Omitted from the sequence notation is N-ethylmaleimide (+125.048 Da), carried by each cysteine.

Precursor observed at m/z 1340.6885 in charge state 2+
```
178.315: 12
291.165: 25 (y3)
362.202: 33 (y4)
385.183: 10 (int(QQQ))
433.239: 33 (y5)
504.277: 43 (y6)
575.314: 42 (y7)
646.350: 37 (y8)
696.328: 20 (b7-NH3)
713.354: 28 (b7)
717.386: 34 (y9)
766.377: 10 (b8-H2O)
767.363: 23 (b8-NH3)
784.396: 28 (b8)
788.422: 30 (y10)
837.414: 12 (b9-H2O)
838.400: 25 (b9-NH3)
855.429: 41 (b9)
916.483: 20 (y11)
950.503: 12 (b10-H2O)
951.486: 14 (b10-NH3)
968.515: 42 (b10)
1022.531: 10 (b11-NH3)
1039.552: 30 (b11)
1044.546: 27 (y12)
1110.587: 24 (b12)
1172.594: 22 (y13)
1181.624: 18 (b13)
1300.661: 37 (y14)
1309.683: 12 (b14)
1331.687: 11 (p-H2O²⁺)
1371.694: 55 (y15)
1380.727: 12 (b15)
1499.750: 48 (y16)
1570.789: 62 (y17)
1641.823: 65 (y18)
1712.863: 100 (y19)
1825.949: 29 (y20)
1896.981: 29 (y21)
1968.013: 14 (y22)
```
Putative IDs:
1. AASLQNQAAIAAAQAQQQQAAAAAAASGK: confident, 99%
Elemental formula: C110H186N38O40
Monoisotopic mass: 2679.3689 Da
Backbone bonds with an ion: 20 of 28
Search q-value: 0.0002
Protein's organism: Rhodotorula toruloides
Measured neutral mass: 2679.362 Da
Order taken from the database: A1-Q7, S27-K29

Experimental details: Organisms in this study: Yarrowia lipolytica and Rhodotorula toruloides. Experimental condition: strain: IFO0880; material: cells; method: label-free data-dependent acquisition, Orbitrap Fusion Lumos. Proteins were cut into peptides with trypsin. Tandem mass spectra were obtained by HCD.